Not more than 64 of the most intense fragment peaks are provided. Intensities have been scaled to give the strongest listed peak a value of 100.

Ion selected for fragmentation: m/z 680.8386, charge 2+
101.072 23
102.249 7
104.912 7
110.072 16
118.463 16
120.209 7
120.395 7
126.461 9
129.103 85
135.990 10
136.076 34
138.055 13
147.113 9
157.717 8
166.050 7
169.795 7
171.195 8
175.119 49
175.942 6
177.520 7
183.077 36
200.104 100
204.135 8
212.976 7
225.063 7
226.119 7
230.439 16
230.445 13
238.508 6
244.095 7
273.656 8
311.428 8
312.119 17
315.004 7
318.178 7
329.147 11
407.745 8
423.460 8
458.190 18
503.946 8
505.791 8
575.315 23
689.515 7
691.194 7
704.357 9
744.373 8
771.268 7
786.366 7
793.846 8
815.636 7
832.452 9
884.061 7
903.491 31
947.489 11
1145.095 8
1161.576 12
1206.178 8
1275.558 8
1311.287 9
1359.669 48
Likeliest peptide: AQEEAKEAELSR (very strong, 99%)
Modified residues: none
Elemental formula: C55H93N17O23
Monoisotopic mass: 1359.6630 Da
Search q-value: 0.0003
Source protein: DnaJ homolog subfamily C member 9 (Dnajc9, Q91WN1)
Position in protein: 193-204
Measured neutral mass: 1359.663 Da
Residues the ladder does not order: A1-Q2, A8-S11
Marked peaks: 101.072 imm(Q); 175.119 y1; 183.077 b2-NH3; 200.104 b2; 312.119 b3-NH3; 329.147 b3; 458.190 b4; 575.315 y5; 704.357 y6; 786.366 b7; 832.452 y7; 903.491 y8; 1161.576 y10

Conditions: Sample organism: Mus musculus. Proteolysis was carried out with trypsin. Spectrometer: Q Exactive HF. Note that fragments of known charge are reported as if singly charged.